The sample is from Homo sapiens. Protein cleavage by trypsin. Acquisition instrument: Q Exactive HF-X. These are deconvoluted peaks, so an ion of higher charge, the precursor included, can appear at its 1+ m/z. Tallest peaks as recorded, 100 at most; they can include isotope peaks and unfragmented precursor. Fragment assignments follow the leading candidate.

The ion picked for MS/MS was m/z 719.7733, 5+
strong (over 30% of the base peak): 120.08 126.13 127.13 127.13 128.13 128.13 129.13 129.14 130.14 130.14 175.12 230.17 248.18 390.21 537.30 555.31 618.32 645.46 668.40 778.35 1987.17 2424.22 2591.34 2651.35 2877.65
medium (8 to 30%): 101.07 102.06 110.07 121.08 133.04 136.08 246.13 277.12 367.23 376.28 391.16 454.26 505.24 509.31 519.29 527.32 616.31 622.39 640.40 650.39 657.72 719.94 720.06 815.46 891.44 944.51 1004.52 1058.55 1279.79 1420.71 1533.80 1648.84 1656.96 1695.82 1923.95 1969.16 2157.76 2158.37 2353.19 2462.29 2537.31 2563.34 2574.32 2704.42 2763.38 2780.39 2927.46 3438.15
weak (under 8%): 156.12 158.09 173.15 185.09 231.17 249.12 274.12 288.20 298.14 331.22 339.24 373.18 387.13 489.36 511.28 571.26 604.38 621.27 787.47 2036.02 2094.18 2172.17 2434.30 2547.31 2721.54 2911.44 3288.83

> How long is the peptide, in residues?
A total of 26 residues.

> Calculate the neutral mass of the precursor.
3593.830 Da, obtained as 5 × (m/z − 1.00728).

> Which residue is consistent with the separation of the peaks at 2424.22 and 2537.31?
The difference is 113.09, which corresponds to leucine or isoleucine (L/I), residue mass 113.08.

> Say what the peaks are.
120.08: imm. F, 230.17: whole tag, 129.13: reporter, 2591.34: b18, 555.31: b3, 127.13: reporter, 128.13: reporter, 537.30: b3-H2O, 126.13: reporter, 778.35: y6, 668.40: b4, 127.13: reporter, 130.14: reporter, 129.14: reporter, 130.14: reporter, 390.21: y3, 2424.22: y18, 175.12: y1, 128.13: reporter, 2651.35: y20, 618.32: y5, 2927.46: y22, 505.24: y4, 367.23: b1, 2780.39: y21, 2704.42: b19, 110.07: imm. H, 133.04: imm. C(cam), 2563.34: a18, 136.08: imm. Y, 944.51: b6, 650.39: b4-H2O, 454.26: b2, 2537.31: y19, 102.06: imm. E, 640.40: a4, 2763.38: y21-NH3, 815.46: b5, 1058.55: b7, 891.44: y7, 246.13: internal LC[+57.0215]-CO, 277.12: internal FE, 1695.82: y13, 121.08: imm. F isotope, 101.07: imm. Q, 527.32: a3, 2353.19: y17, 519.29: internal YELL, 2574.32: b18-NH3, 2462.29: b17, 1004.52: y8, 391.16: internal FEN, 274.12: internal LC[+57.0215], 373.18: y3-NH3, 2434.30: a17, 231.17: whole tag isotope, 158.09: y1-NH3, 249.12: internal FE-CO, 787.47: a5, 339.24: a1

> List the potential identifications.
[+229.1629]-HSTIFENLANK[+229.1629]ADRDQYELLC[+57.0215]LDNTR, 0.99

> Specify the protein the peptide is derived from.
Serotransferrin (TF, P02787), residues 226 to 251.

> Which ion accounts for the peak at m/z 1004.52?
The peak at m/z 1004.52 comes from y8, that is, the last 8 residues (LLCLDNTR), charge 1+.